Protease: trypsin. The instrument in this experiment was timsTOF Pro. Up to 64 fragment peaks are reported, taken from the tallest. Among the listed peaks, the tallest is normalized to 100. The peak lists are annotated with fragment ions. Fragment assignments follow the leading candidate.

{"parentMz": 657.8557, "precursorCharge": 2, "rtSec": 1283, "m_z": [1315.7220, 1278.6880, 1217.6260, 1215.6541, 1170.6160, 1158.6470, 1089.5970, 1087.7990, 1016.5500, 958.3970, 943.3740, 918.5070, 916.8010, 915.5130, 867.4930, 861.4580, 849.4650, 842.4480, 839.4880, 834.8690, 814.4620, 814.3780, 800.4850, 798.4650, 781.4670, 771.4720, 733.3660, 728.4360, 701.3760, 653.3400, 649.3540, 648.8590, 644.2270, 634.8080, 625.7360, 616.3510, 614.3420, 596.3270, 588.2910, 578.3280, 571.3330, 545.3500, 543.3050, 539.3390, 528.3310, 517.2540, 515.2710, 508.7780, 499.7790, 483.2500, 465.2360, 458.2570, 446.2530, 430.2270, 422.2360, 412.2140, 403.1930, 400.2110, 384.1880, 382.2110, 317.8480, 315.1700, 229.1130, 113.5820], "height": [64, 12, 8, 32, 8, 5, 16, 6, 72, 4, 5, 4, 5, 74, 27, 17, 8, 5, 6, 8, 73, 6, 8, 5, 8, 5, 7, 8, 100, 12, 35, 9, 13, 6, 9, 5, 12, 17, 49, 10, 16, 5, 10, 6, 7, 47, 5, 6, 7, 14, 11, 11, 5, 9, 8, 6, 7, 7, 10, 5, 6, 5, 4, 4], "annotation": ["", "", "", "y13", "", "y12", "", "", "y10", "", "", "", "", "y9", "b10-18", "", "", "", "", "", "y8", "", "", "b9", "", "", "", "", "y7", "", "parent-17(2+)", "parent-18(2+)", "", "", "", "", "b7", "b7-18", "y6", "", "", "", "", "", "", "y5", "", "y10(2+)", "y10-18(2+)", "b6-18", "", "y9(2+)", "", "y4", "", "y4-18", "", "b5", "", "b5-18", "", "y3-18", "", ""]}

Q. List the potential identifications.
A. VGAATTLIASPEGK
Conf.: 0.99